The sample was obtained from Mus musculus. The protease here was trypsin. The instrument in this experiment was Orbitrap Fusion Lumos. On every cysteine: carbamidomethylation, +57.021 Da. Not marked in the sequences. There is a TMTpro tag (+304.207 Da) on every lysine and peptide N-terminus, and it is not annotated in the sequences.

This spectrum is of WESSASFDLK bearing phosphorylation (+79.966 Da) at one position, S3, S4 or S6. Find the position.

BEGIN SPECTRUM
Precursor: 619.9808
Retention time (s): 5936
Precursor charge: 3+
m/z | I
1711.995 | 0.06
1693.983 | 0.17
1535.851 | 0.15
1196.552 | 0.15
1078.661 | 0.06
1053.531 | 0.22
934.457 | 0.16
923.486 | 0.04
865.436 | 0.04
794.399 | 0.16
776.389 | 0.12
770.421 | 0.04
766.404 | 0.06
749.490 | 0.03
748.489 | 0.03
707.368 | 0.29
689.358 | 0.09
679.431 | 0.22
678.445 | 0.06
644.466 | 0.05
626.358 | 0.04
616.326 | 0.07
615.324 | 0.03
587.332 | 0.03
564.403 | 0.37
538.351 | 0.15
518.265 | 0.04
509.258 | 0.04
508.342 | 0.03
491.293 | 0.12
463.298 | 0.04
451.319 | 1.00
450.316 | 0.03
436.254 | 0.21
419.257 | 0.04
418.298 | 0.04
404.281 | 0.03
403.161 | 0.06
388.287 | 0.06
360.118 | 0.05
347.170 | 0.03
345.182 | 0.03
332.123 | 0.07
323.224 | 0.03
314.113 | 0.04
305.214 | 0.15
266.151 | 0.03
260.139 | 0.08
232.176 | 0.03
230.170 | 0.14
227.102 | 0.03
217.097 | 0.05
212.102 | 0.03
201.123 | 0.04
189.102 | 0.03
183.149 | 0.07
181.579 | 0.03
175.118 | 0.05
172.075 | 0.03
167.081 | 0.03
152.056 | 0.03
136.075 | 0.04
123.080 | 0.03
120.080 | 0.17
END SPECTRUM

What is seen for b4 at 794.399 and b5 at 865.436 fits S6 and does not fit S4. Fits S6, not S3: b3 at 707.368, b4 at 794.399 and b5 at 865.436. site: S6 | peptide: WESSAS(+79.97)FDLK.

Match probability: 99%
Assigned peaks: 451.32 (y1); 564.40 (y2); 707.37 (b3); 679.43 (y3); 120.08 (imm. F); 794.40 (b4); 934.46 (b6-H3PO4); 1196.55 (b8-H3PO4); 305.21 (tag ion); 491.29 (b1); 776.39 (b4-H2O); 689.36 (b3-H2O); 766.40 (a4); 463.30 (a1); 865.44 (b5)